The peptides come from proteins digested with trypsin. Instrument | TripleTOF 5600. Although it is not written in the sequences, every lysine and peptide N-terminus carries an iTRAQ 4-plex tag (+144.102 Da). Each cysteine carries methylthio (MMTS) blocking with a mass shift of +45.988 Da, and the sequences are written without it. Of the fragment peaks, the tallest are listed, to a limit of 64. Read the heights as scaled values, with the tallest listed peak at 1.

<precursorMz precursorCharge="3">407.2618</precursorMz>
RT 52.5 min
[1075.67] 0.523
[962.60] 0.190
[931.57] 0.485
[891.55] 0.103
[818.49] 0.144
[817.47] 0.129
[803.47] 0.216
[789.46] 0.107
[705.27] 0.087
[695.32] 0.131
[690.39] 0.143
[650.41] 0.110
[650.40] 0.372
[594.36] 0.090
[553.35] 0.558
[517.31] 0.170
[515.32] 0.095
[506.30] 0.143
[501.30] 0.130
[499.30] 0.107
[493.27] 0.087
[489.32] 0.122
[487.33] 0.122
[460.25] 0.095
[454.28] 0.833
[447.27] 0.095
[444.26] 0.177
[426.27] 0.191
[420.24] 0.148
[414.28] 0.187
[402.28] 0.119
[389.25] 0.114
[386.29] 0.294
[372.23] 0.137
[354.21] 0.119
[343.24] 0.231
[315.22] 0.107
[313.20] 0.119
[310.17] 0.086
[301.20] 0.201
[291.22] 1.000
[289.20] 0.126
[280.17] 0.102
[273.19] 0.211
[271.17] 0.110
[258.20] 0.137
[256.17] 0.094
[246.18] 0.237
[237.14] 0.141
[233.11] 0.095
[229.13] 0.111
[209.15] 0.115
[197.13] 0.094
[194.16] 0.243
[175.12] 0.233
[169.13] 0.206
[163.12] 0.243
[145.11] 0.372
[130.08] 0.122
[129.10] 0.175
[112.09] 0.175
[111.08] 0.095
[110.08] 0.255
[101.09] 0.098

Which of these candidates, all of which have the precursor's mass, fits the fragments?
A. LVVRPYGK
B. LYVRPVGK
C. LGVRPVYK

(C)
Matches among the b and y ions: 2 for A, 2 for B and 7 for C.

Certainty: firm, 99%
Peak annotations:
ion	m/z
y1	291.22
y2	454.28
y3	553.35
cleaved tag	145.11
y4	650.40
a3	386.29
y7	962.60
b3	414.28
immonium R-NH3	112.09
int(GVR)	313.20
b5-NH3	650.41
b2	315.22